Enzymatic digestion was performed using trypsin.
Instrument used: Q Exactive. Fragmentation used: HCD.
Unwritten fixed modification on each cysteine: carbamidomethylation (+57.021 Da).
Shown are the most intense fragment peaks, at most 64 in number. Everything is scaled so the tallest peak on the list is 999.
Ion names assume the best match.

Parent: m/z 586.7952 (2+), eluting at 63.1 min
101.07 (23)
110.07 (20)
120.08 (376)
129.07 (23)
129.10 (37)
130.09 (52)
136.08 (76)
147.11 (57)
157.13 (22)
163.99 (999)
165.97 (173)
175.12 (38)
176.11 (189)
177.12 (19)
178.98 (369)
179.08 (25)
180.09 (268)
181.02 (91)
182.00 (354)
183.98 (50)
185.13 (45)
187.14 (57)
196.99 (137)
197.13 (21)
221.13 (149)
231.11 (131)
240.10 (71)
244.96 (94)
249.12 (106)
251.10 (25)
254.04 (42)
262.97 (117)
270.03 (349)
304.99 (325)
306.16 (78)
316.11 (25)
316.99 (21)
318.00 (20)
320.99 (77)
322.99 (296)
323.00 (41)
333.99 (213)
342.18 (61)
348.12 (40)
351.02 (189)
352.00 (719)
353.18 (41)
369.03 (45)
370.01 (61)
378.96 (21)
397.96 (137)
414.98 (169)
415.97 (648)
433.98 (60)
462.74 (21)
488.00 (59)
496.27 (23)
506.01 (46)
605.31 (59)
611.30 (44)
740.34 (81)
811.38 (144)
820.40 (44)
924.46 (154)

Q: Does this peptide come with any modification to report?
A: No modification to report.

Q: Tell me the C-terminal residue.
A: Lysine, symbol K.

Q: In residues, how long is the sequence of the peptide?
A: The peptide has 10 residues.

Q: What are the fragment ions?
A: 120.08 -> immonium F, 129.10 -> y(1)-H2O, 130.09 -> y(1)-NH3, 136.08 -> immonium Y, 147.11 -> y(1), 221.13 -> a(2), 231.11 -> b(2)-H2O, 249.12 -> b(2), 462.74 -> y(8)++, 496.27 -> y(4), 611.30 -> y(5), 740.34 -> y(6), 811.38 -> y(7), 924.46 -> y(8)

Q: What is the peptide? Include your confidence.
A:
- FTLAEDYSVK 99%

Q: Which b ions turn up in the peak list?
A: b2.

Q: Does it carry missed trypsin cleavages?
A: None were missed.

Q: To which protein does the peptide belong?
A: Ubiquitin carboxyl-terminal hydrolase (Bma-usp-5, A0A4E9FFI6), residues 559 to 568.